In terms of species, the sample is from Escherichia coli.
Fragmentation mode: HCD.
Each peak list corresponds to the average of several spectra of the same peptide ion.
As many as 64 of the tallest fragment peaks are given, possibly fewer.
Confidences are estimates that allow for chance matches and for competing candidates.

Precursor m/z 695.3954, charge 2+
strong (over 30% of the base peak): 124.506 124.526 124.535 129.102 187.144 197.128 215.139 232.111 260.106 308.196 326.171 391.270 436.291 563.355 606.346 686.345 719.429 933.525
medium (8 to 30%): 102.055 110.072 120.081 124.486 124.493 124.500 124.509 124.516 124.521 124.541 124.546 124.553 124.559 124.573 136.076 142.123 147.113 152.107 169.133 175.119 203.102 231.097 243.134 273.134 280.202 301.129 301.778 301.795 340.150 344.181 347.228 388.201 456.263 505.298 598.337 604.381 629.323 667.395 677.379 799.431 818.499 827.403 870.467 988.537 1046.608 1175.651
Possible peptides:
  LTELDVLTSASLK | 0.99
Modifications: none; Monoisotopic mass: 1388.7763 Da; Explained intensity: 33%; Bond coverage: 9 of 12; Protein's organism: Escherichia coli; Order not fixed by the main ion series: L1-T2, S9-A10, S11-L12
Peak annotations: Imm-E at 102.055, y1-H2O at 129.102, y1 at 147.113, a2 at 187.144, b2-H2O at 197.128, b2 at 215.139, b3-H2O at 326.171, b3 at 344.181, y3 at 347.228, y5 at 505.298, y6 at 606.346, y7 at 719.429, y8 at 818.499, y9 at 933.525, y10 at 1046.608, y11 at 1175.651